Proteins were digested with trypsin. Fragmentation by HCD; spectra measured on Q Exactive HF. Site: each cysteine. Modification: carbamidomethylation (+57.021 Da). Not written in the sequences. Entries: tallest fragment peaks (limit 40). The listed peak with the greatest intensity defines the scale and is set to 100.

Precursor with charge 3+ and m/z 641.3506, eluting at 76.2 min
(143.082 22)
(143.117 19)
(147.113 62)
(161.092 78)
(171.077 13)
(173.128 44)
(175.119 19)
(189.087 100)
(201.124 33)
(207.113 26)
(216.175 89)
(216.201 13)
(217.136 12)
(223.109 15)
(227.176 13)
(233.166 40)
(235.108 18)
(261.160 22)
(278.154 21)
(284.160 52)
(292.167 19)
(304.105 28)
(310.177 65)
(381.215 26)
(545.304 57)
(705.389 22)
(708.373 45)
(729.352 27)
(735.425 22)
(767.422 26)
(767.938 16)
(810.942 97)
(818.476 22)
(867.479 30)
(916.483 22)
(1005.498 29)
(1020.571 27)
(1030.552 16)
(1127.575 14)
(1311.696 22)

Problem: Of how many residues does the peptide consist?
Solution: It contains 17 residues.

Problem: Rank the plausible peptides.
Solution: TSISFLSRPDLPNLAYK [0.99]

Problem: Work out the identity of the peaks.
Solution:
147.113  y1
310.177  y2
381.215  y3
705.389  y6
818.476  y7
1030.552  y9
767.422  y13 2+
810.942  y14 2+
867.479  y15 2+
189.087  b2
292.167  y2-H2O
916.483  y8-NH3
171.077  b2-H2O
284.160  b3-H2O
161.092  a2
173.128  internal SI-CO
201.124  internal SI
207.113  internal SF-CO
233.166  internal FL-CO
235.108  internal SF
261.160  internal FL

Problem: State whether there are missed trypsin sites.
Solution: Zero missed sites.

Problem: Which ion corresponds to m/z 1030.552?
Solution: m/z 1030.552 represents y9, namely the last 9 residues (PDLPNLAYK), charge 1+.